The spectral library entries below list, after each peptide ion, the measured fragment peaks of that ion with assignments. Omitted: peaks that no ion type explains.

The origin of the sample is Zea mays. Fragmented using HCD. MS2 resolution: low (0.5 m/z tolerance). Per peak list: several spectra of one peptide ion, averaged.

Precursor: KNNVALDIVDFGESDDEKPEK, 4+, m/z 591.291
<pre>
| 120.1 | 821 | imm(F)
| 147.2 | 366 | y1
| 187.1 | 331 | y3++
| 243.1 | 122 | b2
| 329.1 | 638 | a3
| 373.1 | 734 | y3
| 456.2 | 285 | b4
| 510.3 | 217 | b5-NH3
| 567.4 | 581 | y10++
| 630.3 | 277 | y5
| 641.2 | 540 | y11++
| 738.4 | 126 | b7-NH3
| 745.4 | 161 | y6
| 755.4 | 1000 | b7
| 756.4 | 430 | b7 isotope
| 868.4 | 404 | b8
| 947.4 | 430 | y8
| 1133.4 | 406 | y10
| 1134.4 | 294 | y10 isotope
</pre>
P(correct): 99%

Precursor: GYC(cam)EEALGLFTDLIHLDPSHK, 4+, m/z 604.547
<pre>
| 193.2 | 196 | a2
| 221.2 | 139 | b2
| 284.2 | 115 | y2
| 353.2 | 88 | a3 or y3-H2O
| 381.2 | 127 | b3
| 417.4 | 109 | y7++
| 450.4 | 168 | y4-H2O
| 468.3 | 1000 | y4
| 469.3 | 240 | y4 isotope
| 530.4 | 91 | y9++
| 583.4 | 110 | y5
| 638.6 | 269 | y11++
| 682.3 | 95 | a6
| 696.4 | 145 | y6
| 697.5 | 63 | y6 isotope
| 703.1 | 133 | y12-H2O++
| 710.3 | 180 | b6
| 712.1 | 472 | y12++
| 797.3 | 296 | y14++
| 815.5 | 61 | y7-H2O
| 833.6 | 316 | y7
| 834.5 | 174 | y7 isotope
| 853.6 | 77 | y15++
| 946.6 | 118 | y8
| 947.6 | 72 | y8 isotope
</pre>
P(correct): 99%

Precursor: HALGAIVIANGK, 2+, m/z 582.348
<pre>
| 181.2 | 885 | a2
| 301.2 | 251 | y3-NH3 or y6++
| 318.2 | 420 | y3
| 634.5 | 136 | a7
| 662.5 | 733 | b7
| 714.6 | 167 | y7
| 775.6 | 220 | b8
| 785.6 | 113 | y8
| 842.6 | 598 | y9
| 843.6 | 158 | y9 isotope
| 937.7 | 73 | y10-H2O
| 938.7 | 173 | y10-NH3
| 955.7 | 1000 | y10
| 1026.7 | 462 | y11
| 1027.7 | 152 | y11 isotope
</pre>
P(correct): 99%